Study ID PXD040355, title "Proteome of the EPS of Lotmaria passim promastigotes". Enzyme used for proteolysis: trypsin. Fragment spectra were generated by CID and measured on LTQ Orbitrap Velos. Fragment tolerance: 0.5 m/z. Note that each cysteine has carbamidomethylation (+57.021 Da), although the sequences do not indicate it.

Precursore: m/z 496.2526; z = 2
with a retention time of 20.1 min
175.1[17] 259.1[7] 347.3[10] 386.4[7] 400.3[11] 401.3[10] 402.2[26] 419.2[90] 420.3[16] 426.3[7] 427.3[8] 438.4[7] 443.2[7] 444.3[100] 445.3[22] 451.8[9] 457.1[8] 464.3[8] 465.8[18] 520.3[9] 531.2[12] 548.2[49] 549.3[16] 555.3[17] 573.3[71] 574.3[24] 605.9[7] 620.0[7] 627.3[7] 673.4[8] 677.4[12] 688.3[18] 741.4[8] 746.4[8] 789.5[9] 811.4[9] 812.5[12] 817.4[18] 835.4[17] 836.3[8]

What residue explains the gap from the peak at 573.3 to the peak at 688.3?
Peak-to-peak difference 115.0; matches aspartate (D), residue mass 115.0.

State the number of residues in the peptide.
8 amino acid residues.

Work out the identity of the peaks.
175.1 y1, 347.3 y3, 444.3 y4, 573.3 y5, 688.3 y6, 835.4 y7, 419.2 b3, 548.2 b4, 746.4 b6, 817.4 b7, 426.3 y4-H2O, 427.3 y4-NH3, 555.3 y5-H2O, 402.2 b3-NH3, 531.2 b4-NH3, 627.3 b5-H2O, 420.3 b3 13C, 445.3 y4 13C, 549.3 b4 13C, 574.3 y5 13C, 836.3 y7 13C

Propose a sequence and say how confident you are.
{"RFDEPTAR": "firm, 99%"}

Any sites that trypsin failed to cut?
Cleavage did not occur after R1; the total is 1.

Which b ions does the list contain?
b3, b4, b6 and b7.

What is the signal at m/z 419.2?
Peak m/z 419.2 -> b3: the first 3 residues (RFD), charge 1+.

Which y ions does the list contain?
y1, y3, y4, y5, y6 and y7.